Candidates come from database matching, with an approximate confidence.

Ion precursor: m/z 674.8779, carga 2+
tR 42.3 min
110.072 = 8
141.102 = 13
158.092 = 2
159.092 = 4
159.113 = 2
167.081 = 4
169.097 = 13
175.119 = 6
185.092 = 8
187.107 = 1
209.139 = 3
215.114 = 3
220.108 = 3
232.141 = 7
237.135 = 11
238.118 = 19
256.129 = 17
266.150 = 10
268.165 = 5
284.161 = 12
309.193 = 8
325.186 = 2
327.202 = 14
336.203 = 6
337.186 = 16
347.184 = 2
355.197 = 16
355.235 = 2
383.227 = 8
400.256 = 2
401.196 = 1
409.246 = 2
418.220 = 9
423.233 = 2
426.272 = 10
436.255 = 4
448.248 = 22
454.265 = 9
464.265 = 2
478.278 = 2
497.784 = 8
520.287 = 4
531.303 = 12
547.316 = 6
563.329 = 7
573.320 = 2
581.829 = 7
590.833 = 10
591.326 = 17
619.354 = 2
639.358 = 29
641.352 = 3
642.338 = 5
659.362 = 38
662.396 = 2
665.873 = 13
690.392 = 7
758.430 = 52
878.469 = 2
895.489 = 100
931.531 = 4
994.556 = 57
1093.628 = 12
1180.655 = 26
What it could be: {"APSVVHVQLWGR": "99%"}
PTMs: none; Elemental formula: C62H97N19O15; Monoisotopic mass: 1347.7412 Da; Precursor error: +0.1 ppm; Explained intensity: 96%; Bonds covered: 11 of 11; Protein match: Serine protease HTRA4 (HTRA4, P83105); Position in protein: 178-189; Neutral mass: 1347.741 Da; Residues whose order the peaks leave open: none
Fragment annotation:
- y1, 175.119
- y2, 232.141
- y3, 418.220
- y4, 531.303
- y5, 659.362
- y6, 758.430
- y7, 895.489
- y7^2, 448.248
- y8, 994.556
- y8^2, 497.784
- y9, 1093.628
- y9^2, 547.316
- y10, 1180.655
- y10^2, 590.833
- y11^2, 639.358
- b2, 169.097
- b3, 256.129
- b4, 355.197
- b5, 454.265
- b6, 591.326
- b7, 690.392
- b9, 931.531
- y1-NH3, 158.092
- y2-NH3, 215.114
- y3-NH3, 401.196
- y5-NH3, 642.338
- y7-NH3, 878.469
- y10-H2O^2, 581.829
- b3-H2O, 238.118
- b4-H2O, 337.186
- b5-H2O, 436.255
- a2, 141.102
- a4, 327.202
- a5, 426.272
- a6, 563.329
- a7, 662.396
- parent-H2O^2, 665.873
- SV-CO internal, 159.113
- PS-H2O internal, 167.081
- PS internal, 185.092
- SV internal, 187.107
- VH-CO internal, 209.139
- VH internal, 237.135
- PSV-H2O internal, 266.150
- PSV internal, 284.161
- VVH internal, 336.203
- PSVV internal, 383.227
- SVVH internal, 423.233
- VHVQ internal, 464.265
- HVQL internal, 478.278
- PSVVH internal, 520.287
- PSVVHV internal, 619.354
- imm. H, 110.072
- imm. W, 159.092

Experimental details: The biological material was derived from Homo sapiens. Peptide fragmentation: HCD.